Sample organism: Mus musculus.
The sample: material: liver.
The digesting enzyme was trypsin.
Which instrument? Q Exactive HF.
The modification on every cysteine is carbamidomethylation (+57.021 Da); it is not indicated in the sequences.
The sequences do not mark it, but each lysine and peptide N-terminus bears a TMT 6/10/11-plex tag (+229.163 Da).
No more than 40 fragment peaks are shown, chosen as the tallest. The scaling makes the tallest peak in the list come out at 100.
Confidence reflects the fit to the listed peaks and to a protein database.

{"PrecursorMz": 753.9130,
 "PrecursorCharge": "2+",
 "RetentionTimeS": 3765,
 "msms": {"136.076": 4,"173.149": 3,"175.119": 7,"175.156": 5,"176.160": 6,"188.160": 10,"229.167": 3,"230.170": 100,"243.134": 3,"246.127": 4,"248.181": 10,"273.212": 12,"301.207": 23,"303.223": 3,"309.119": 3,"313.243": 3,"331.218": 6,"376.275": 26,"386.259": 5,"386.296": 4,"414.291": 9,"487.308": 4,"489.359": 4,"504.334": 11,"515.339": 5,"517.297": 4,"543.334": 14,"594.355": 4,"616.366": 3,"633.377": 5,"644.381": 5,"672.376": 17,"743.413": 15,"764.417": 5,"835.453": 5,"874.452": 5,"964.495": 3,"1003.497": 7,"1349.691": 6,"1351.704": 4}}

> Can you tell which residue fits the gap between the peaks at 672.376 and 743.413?
Gap 71.037: alanine (A), residue mass 71.037.

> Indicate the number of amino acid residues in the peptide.
Residue count: 9.

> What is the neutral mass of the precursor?
M = (m/z − 1.00728) × 2 = 1505.811 Da.

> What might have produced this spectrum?
ALEEAMEQK
Assignment confidence: 99%

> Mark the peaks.
- y1, 376.275
- y2, 504.334
- y3, 633.377
- y4, 764.417
- y5, 835.453
- y6, 964.495
- b1, 301.207
- b2, 414.291
- b3, 543.334
- b4, 672.376
- b5, 743.413
- b6, 874.452
- b7, 1003.497
- y2-NH3, 487.308
- a1, 273.212
- a2, 386.296
- a3, 515.339
- a4, 644.381
- LE internal, 243.134
- cleaved tag, 230.170